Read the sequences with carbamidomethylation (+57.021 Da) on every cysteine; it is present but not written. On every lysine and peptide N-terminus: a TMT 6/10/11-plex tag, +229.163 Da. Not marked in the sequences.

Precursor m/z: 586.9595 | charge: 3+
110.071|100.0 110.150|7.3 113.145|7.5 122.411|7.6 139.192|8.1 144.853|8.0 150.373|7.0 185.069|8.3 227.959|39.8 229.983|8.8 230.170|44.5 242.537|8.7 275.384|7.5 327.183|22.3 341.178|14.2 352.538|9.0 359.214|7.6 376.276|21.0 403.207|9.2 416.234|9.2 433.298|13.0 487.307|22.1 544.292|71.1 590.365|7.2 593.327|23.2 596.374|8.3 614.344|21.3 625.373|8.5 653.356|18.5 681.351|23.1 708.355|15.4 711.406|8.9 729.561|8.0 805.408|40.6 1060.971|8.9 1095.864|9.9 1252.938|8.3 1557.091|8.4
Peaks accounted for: y1 +K = 376.276, y2 +G = 433.298, y3 +C = 593.327, y4 +D = 708.355, y5 +P = 805.408, y5++ = 403.207, b1 +E = 359.214, b2 +G = 416.234, b3 +Q = 544.292, b4 +H = 681.351, b4++ = 341.178, a4 = 653.356, Imm-H = 110.071, intact tag = 230.170
Best candidate: EGQHICPDCGK
Assignment confidence: firm
Modifications: only the fixed ones
Chemical formula: C67[13C]8H121N19[15N]2O23S2
Precursor mass error: -1.6 ppm
Share of listed intensity explained: 60%
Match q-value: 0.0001
Protein's organism: Drosophila melanogaster
Observed mass: 1757.857 Da
Residues the ladder does not order: I5-C6

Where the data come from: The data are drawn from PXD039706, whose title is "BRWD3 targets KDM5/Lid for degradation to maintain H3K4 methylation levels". Source species: Drosophila melanogaster. Sample conditions: material: embryos; time: 18-24 h after egg laying; extract: anti-HA immunoprecipitation; mixed conditions: BRWD3-HA IP and Oregon-R control IP, 3 replicates each. The digestion used trypsin. Note that the data were acquired on Orbitrap Fusion with HCD fragmentation.